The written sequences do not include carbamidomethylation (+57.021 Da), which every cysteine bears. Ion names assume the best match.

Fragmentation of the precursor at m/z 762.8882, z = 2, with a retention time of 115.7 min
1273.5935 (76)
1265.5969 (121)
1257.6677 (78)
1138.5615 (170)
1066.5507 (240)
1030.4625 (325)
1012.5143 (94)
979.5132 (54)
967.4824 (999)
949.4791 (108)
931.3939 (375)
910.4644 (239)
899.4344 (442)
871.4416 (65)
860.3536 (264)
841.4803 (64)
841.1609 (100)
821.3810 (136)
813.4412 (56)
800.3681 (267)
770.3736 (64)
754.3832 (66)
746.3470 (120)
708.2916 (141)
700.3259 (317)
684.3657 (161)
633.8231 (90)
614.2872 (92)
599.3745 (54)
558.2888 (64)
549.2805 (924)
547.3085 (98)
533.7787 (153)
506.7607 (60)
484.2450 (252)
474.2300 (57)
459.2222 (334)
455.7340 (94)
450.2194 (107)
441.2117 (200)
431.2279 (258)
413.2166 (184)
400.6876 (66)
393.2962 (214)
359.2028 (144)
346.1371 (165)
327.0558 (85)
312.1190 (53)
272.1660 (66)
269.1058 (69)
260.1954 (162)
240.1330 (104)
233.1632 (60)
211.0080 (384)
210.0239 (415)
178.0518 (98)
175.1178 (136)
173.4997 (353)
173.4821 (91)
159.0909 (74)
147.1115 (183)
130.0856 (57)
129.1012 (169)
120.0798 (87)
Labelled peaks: {"147.1115": "y1 +K", "260.1954": "y2 +I", "547.3085": "y5 +GTE", "684.3657": "y6 +H", "910.4644": "y8 +PE", "455.7340": "y8++", "967.4824": "y9 +G", "484.2450": "y9++", "1066.5507": "y10 +V", "533.7787": "y10++", "346.1371": "b3 +(pyro)-QFS", "459.2222": "b4 +L", "558.2888": "b5 +V", "129.1012": "y1-H2O", "130.0856": "y1-NH3", "949.4791": "y9-H2O", "441.2117": "b4-H2O", "431.2279": "a4", "120.0798": "imm. F"}
Proposed peptide: (pyro)-QFSLVGPEHGTEIK
Match probability: 99%
Next best: none in contention
Calculated monoisotopic mass: 1523.7620 Da | Mass error: -0.1 ppm | Explained intensity: 35% | Source protein: Interferon-induced very large GTPase 1 (Gvin1, Q80SU7) | Protein's organism: Mus musculus | Measured neutral mass: 1523.762 Da
Another precursor seems to contribute: RQEEAWVIGSVVACPEDSPR, charge 3, m/z 762.37; its peaks: y1 175.1178, y3 359.2028, y4 474.2300, b5 614.2872, y6 700.3259, b6 800.3681, y7 860.3536, b7 899.4344, y8 931.3939, b8 1012.5143, y9 1030.4625

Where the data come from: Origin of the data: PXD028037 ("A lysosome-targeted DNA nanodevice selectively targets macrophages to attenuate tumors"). Sample from Mus musculus. Digested with trypsin. For these measurements the instrument was Orbitrap Fusion Lumos and fragmentation was done by HCD.